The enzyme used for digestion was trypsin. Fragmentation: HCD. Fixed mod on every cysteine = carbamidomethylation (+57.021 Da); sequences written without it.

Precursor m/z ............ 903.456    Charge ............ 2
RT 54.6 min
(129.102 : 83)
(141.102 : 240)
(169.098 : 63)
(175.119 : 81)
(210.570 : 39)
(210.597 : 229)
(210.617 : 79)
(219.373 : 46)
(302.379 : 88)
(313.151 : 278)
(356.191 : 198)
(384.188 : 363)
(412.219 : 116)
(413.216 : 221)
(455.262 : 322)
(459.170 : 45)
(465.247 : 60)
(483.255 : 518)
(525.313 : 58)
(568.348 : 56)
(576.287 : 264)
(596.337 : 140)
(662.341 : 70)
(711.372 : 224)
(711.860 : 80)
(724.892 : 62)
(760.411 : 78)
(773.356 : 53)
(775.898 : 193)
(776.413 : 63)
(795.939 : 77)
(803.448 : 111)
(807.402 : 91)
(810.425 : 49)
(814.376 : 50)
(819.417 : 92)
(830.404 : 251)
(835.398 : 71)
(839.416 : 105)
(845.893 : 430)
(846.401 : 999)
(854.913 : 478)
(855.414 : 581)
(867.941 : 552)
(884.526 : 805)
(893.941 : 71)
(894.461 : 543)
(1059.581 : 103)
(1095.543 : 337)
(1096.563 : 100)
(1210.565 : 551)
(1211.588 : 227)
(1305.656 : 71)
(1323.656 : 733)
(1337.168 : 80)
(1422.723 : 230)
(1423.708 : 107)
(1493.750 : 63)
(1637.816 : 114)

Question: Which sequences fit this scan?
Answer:
* APSGAVLDYEVKYHEK (99%)

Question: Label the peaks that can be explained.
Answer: y10 (1323.656) | y15++ (867.941) | y9 (1210.565) | precursor-H2O++ (894.461) | b6 (483.255) | b5 (384.188) | y8 (1095.543) | a6 (455.262) | b4 (313.151) | y4 (576.287) | b15++ (830.404) | a2 (141.102) | y11 (1422.723) | b8 (711.372) | y3 (413.216) | a5 (356.191) | y13++ (775.898) | b7 (596.337) | internal-PSGAV (412.219) | y14 (1637.816) | y6 (803.448) | y14++ (819.417) | y1-H2O (129.102) | y11++ (711.860) | y10-H2O (1305.656) | y10++ (662.341) | y12 (1493.750) | b2 (169.098) | b6-H2O (465.247) | a7 (568.348)

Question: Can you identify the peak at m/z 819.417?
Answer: The signal at m/z 819.417 is annotated y14++: the last 14 residues (SGAVLDYEVKYHEK), charge 2+.

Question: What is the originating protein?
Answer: Ephrin type-B receptor 4 (EPHB4, P54760), residues 459 to 474.

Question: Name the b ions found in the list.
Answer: b2, b4, b5, b6, b7, b8 and b15.

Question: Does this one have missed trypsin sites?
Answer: 1 missed: after K12.